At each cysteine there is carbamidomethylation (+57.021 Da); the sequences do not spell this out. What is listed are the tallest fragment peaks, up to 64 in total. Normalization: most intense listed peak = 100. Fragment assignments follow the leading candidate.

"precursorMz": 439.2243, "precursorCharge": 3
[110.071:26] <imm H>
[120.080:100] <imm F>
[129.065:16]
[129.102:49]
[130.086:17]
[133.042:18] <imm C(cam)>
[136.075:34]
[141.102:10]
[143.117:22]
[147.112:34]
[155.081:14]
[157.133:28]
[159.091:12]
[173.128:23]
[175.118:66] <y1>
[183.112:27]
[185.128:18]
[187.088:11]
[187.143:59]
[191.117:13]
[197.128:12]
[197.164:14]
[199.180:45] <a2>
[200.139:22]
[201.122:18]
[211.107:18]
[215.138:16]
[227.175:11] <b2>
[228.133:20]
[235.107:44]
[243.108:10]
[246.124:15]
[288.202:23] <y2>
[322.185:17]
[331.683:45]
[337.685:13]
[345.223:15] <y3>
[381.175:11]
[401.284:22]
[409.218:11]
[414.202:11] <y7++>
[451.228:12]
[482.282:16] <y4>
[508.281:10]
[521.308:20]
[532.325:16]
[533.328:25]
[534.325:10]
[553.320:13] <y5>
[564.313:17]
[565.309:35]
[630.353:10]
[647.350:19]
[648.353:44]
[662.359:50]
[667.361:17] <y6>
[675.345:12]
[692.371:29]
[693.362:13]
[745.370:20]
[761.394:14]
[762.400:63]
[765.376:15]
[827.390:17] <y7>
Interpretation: LIDFCNAHGIR (secure, 99%)
Modified residues: only the fixed ones | Chemical formula: C57H90N18O16S | Calculated monoisotopic mass: 1314.6503 Da | Mass error: +0.6 ppm | Matched intensity: 25% | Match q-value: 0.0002 | Measured neutral mass: 1314.651 Da

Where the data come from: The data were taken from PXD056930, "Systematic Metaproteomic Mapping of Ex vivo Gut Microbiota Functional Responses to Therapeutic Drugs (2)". Experimental condition: organism: human gut metagenome; material: feces (ex vivo cultured gut microbiota). For digestion, trypsin was used. Fragmentation: HCD; instrument: Orbitrap Exploris 480.